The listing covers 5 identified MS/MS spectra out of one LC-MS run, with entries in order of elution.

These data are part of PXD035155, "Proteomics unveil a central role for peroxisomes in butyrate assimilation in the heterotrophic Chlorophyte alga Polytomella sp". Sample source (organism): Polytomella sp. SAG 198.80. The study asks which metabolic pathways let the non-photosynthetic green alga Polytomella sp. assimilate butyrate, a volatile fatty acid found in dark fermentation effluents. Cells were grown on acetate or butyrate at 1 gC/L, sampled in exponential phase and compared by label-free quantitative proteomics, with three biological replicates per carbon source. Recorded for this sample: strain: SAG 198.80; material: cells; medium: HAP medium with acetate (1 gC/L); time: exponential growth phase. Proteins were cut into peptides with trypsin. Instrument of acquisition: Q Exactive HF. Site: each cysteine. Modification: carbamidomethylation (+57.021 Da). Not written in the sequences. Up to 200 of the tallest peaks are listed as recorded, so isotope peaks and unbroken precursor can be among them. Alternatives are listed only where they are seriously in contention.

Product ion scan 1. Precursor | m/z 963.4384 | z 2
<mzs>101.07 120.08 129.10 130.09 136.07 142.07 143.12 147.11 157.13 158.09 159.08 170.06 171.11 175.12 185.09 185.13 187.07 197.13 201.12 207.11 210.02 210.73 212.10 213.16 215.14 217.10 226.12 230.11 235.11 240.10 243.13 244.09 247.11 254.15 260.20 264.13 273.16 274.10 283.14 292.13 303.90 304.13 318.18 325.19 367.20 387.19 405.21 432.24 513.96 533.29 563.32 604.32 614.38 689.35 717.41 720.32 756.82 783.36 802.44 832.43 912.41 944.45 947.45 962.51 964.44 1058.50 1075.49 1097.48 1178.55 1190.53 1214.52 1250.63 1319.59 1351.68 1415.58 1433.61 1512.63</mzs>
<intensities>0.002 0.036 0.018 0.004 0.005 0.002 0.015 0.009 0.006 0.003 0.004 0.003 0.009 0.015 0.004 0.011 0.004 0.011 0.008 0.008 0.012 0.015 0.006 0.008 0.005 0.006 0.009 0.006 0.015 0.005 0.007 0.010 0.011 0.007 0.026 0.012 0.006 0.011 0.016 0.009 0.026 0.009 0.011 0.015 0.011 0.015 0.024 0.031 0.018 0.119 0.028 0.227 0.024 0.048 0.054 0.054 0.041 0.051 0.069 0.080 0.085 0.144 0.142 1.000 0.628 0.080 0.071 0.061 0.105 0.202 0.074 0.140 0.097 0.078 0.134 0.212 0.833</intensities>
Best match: GIFSSNEDQDDIATGDLK via the M+1 peak, 95%
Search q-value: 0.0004
Order taken from the database: G1-I2, E7-Q9, G15-D16
Fragment matches:
147.11,y1
260.20,y2
432.24,y4
533.29,y5
604.32,y6
717.41,y7
832.43,y8
947.45,y9
1319.59,y12
1433.61,y13
171.11,b2
318.18,b3
405.21,b4
129.10,y1-H2O
130.09,y1-NH3
1058.50,y10-NH3
143.12,a2
212.10,int ATG-H2O
230.11,int ATG
274.10,int TGD
101.07,imm. Q
120.08,imm. F

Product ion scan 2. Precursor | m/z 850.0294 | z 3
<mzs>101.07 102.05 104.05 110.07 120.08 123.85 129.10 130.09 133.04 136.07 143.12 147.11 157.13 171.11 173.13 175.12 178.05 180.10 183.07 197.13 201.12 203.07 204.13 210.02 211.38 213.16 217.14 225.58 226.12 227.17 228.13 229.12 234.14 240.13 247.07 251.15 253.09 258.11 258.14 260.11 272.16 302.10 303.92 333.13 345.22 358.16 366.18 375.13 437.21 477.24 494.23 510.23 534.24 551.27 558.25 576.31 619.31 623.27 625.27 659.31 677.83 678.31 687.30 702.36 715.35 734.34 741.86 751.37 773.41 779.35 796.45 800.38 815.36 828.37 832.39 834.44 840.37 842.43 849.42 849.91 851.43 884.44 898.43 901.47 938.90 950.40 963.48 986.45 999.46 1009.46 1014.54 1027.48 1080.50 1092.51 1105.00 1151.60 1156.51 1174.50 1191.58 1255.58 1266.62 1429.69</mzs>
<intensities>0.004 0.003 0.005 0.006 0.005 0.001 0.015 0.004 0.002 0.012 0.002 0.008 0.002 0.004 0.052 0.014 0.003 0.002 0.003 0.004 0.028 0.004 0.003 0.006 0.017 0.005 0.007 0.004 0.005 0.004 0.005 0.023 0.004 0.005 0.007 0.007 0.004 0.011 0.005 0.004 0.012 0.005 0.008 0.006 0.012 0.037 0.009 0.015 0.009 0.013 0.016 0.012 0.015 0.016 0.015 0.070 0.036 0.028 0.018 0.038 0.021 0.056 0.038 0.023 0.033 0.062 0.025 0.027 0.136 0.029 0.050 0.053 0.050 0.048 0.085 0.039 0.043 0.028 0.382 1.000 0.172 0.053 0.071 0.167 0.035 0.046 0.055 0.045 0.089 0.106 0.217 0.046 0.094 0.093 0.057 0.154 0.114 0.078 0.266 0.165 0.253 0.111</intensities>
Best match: TVSDMDGGEGEDVVEEFKETM[Oxidation]AR via the M+1 peak, 90%
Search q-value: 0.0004
Order taken from the database: T1-V2, S3-E9, G10-D12, T20-A22
Fragment matches:
175.12,y1
494.23,y4
623.27,y5
751.37,y6
898.43,y7
1027.48,y8
1156.51,y9
1255.58,y10
677.83,y11^2
828.37,y14^2
201.12,b2
734.34,y6-NH3
834.44,y7-CH4SO
963.48,y8-CH4SO
1009.46,y8-H2O
1092.51,y9-CH4SO
619.31,y10-H2O^2
173.13,a2
302.10,int GED
358.16,int VEE
102.05,imm. E
104.05,imm. M
120.08,imm. F

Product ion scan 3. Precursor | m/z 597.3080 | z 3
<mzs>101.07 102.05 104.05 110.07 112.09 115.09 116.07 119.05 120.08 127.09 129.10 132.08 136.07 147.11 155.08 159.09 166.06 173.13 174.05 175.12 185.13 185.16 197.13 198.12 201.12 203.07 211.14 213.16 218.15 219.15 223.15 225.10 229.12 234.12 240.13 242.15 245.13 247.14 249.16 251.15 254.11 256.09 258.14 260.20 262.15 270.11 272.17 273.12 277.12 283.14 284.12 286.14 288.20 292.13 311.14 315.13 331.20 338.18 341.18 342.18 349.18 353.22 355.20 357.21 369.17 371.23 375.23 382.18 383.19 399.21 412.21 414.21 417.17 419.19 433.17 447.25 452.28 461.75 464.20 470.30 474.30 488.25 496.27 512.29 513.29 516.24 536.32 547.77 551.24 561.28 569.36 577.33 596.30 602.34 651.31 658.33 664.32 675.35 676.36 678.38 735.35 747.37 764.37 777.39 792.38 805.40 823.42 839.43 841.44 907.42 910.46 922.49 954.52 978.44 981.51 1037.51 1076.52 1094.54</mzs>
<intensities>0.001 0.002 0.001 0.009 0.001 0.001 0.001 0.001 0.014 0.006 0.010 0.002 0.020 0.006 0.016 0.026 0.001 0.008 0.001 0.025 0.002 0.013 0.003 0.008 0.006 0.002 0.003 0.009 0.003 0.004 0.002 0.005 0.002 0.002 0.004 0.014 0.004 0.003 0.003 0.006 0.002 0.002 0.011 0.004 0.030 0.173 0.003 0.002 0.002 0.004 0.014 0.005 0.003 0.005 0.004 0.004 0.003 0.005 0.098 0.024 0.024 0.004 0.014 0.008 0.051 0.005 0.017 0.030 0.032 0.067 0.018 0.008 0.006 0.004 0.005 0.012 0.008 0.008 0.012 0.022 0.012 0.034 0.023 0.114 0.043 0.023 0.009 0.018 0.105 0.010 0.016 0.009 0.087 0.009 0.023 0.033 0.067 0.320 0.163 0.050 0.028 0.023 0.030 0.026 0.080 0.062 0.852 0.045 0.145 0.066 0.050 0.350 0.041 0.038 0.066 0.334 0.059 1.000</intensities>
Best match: IVSAVVLEADGAISDSSR via the M+1 peak, 90%
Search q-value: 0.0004
Order taken from the database: I1-V2, S3-A4, L7-E8
Fragment matches:
175.12,y1
262.15,y2
349.18,y3
464.20,y4
551.24,y5
664.32,y6
735.35,y7
792.38,y8
907.42,y9
978.44,y10
213.16,b2
371.23,b4
569.36,b6
245.13,y2-NH3
651.31,y13-H2O^2
353.22,b4-H2O
452.28,b5-H2O
185.16,a2
102.05,imm. E
112.09,imm. R-NH3

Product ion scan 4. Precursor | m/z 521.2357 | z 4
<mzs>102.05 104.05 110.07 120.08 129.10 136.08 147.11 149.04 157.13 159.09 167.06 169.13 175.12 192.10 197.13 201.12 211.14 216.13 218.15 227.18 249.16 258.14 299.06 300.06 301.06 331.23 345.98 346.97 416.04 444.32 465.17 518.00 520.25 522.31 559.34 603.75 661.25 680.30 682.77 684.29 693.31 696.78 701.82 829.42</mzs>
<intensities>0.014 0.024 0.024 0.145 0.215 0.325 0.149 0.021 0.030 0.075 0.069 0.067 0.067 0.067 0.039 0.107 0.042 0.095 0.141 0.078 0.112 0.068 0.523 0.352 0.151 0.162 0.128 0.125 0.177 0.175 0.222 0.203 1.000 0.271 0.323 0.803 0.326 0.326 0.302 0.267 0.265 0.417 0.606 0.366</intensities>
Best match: SKYWDPVYEDAMDLIAK + a potassium ion in place of a proton (+37.956 Da) (site open), 90%
Fragment matches:
147.11,y1
218.15,y2
331.23,y3
444.32,y4
559.34,y5
701.82,y12^2
216.13,b2
680.30,b5
603.75,b9^2
696.78,b11^2
129.10,y1-H2O
201.12,y2-NH3
169.13,int PV-CO
197.13,int PV
227.18,int LI
465.17,int YWD
104.05,imm. M
136.08,imm. Y
159.09,imm. W

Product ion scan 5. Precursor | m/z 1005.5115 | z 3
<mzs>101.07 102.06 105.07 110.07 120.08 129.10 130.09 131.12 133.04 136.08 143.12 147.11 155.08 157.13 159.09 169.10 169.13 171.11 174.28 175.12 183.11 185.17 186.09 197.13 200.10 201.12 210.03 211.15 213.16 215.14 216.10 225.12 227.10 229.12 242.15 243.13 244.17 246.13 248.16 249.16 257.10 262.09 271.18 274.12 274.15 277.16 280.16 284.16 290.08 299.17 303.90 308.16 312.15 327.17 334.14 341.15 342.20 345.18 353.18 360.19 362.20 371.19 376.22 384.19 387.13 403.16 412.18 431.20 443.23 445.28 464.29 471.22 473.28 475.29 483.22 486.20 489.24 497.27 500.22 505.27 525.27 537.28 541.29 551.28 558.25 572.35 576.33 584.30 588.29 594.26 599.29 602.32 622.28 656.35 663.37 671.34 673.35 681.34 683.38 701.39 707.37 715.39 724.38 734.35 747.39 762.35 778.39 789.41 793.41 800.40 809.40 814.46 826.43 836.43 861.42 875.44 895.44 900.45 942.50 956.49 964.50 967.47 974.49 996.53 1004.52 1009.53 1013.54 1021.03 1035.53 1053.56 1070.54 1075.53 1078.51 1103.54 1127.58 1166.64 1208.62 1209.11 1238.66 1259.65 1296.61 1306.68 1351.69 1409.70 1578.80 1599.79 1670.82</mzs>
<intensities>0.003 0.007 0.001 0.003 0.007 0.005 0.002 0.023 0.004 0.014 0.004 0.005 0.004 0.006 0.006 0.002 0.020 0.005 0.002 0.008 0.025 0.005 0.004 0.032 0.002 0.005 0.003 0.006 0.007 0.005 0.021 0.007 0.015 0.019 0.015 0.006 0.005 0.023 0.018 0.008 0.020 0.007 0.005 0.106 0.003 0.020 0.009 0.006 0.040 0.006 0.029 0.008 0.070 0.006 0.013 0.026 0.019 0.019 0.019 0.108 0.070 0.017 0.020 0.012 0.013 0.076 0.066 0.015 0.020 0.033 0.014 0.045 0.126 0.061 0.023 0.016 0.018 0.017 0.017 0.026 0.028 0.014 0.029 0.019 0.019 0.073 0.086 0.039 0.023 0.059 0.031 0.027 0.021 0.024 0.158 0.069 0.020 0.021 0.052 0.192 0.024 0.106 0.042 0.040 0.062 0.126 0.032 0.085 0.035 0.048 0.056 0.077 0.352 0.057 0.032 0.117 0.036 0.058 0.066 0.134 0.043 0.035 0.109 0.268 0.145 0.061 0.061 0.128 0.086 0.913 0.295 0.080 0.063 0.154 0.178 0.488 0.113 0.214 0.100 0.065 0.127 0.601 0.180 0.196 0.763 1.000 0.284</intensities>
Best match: LCEPVYLVEIQAPENALGGIYSTLNTK with a sodium ion in place of a proton (+21.982 Da) (unlocalised), 90%
Fragment matches:
147.11,y1
248.16,y2
362.20,y3
475.29,y4
576.33,y5
663.37,y6
826.43,y7
996.53,y9
1053.56,y10
1166.64,y11
1599.79,y15
800.40,y15^2
1670.82,y16
956.49,y18^2
1021.03,y19^2
1070.54,y20^2
1208.62,y22^2
1306.68,y24^2
274.12,b2
403.16,b3
500.22,b4
599.29,b5
762.35,b6
875.44,b7
974.49,b8
1103.54,b9
129.10,y1-H2O
130.09,y1-NH3
345.18,y3-NH3
809.40,y7-NH3
1035.53,y10-H2O
246.13,a2
734.35,a6
143.12,int LG-CO
169.10,int AP
169.13,int PV-CO
171.11,int LG
185.17,int LV-CO
186.09,int NA
197.13,int PV
200.10,int QA
201.12,int VE-CO
213.16,int LV
215.14,int TL
216.10,int NT
225.12,int EI-H2O
227.10,int EP
229.12,int VE
242.15,int IQ
243.13,int EI
249.16,int YL-CO
262.09,int CE-CO
277.16,int YL
290.08,int CE
299.17,int NAL
342.20,int LVE
353.18,int EIQ-H2O
360.19,int PVY
371.19,int EIQ
376.22,int VYL
387.13,int CEP
473.28,int PVYL
486.20,int CEPV
489.24,int EPVY
505.27,int YLVE
572.35,int PVYLV
701.39,int PVYLVE
101.07,imm. Q
102.06,imm. E
133.04,imm. C(cam)
136.08,imm. Y